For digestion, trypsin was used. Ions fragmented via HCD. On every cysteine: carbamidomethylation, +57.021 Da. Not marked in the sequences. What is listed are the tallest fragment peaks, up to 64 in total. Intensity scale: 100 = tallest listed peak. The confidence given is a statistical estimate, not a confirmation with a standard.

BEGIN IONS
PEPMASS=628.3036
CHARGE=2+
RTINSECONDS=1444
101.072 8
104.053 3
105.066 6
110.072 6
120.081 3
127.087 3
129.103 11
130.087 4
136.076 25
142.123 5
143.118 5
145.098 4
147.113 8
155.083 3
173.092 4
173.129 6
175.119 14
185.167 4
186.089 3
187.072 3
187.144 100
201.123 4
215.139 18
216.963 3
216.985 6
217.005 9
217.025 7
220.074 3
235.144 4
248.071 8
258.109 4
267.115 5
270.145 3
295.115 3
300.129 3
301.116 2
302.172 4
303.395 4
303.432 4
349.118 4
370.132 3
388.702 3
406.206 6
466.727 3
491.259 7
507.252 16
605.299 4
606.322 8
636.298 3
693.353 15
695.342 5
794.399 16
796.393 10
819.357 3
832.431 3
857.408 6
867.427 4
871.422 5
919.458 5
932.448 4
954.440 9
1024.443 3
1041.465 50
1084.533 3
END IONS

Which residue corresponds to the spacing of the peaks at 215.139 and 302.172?
It works out to 87.033, which fits serine (S) (residue mass 87.032).

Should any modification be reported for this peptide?
No, none.

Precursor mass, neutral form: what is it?
Result 1254.593 Da; calc: (m/z − 1.00728) × 2.

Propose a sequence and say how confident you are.
* TISCTSVTSSGR	99%

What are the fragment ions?
y1 at 175.119, y4 at 406.206, y5 at 507.252, y6 at 606.322, y7 at 693.353, y8 at 794.399, y9 at 954.440, y10 at 1041.465, b2 at 215.139, b3 at 302.172, y8-H2O^2 at 388.702, a2 at 187.144, internal-IS-CO at 173.129, internal-IS at 201.123, internal-SC-CO at 220.074, internal-SC at 248.071, internal-SCT at 349.118
Looks chimeric with: ADNSATGFGTGTR (2+, m/z 627.79): b2 at 187.072, b3 at 301.116, y5 at 491.259, y8 at 796.393, y9 at 867.427